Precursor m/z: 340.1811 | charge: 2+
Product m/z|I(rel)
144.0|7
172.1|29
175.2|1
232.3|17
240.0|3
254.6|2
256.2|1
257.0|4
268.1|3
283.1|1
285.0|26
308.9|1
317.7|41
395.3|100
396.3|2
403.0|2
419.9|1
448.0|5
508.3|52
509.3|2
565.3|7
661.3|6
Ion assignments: [(144.0, "a3"), (172.1, "b3"), (232.3, "y2"), (254.6, "y4^2"), (285.0, "b4"), (395.3, "y3"), (396.3, "y3 iso1"), (448.0, "b5"), (508.3, "y4"), (509.3, "y4 iso1"), (565.3, "y5")]
Rank 1: GGGLYGR
Estimated probability: 0.99
Competing matches: none
Error: +4.0 ppm; Explained intensity: 80%; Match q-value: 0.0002; Organism: Trichonephila clavipes; Precursor neutral mass: 678.348 Da

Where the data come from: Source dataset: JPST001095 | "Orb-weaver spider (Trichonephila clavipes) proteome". Organism: Trichonephila clavipes. Conditions of this sample: material: dragline silk. The peptides result from digestion with trypsin. Which instrument? LTQ Orbitrap. Fragment masses are of low resolution, good to about 0.5 m/z.